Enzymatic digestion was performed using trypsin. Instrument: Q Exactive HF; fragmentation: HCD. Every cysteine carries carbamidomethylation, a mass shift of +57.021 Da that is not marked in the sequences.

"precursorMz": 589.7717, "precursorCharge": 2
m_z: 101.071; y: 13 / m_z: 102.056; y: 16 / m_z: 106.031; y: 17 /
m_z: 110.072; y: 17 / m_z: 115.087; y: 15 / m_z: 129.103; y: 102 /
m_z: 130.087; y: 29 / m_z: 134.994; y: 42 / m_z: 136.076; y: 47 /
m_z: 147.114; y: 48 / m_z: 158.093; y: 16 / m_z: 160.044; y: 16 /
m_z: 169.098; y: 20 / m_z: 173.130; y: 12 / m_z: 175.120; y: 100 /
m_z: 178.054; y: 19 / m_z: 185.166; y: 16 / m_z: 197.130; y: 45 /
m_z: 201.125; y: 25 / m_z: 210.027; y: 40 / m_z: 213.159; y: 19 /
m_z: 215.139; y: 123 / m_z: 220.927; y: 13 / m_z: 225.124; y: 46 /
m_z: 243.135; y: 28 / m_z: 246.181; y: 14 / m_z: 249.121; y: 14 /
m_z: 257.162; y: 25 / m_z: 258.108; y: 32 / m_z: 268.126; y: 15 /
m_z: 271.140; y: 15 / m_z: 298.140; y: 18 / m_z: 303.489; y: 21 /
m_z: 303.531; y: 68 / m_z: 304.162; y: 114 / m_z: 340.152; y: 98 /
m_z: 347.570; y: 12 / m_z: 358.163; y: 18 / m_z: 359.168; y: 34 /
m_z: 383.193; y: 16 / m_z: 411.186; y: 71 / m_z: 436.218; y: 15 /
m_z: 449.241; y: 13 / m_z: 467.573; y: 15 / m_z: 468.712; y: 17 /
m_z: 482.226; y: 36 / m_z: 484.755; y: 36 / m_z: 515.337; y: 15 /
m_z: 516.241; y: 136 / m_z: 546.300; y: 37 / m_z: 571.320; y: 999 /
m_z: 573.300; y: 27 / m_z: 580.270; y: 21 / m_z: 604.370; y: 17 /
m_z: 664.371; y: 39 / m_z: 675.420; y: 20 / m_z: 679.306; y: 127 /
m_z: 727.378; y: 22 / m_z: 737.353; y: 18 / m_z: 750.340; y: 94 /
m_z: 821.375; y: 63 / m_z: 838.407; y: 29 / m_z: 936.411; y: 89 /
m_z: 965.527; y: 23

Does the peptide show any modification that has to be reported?
No, nothing to report.

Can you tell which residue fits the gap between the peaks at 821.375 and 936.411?
With a residue mass of 115.027, aspartate (D) matches the gap of 115.036.

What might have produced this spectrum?
  ELDAAYPDER: very strong, 99%

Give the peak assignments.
[(175.12, "y1+"), (304.16, "y2+"), (516.24, "y4+"), (679.31, "y5+"), (340.15, "y5++"), (750.34, "y6+"), (821.38, "y7+"), (411.19, "y7++"), (936.41, "y8+"), (468.71, "y8++"), (243.14, "b2+"), (358.16, "b3+"), (158.09, "y1-NH3+"), (225.12, "b2-H2O+"), (482.23, "b5-H2O+"), (102.06, "a1+"), (215.14, "a2+"), (258.11, "int(DAA)"), (136.08, "imm(Y)")]

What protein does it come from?
Conserved virulence factor C family protein (KB449_04070, A0ABT6TBS9, Cohnella hashimotonis), residues 174 to 183.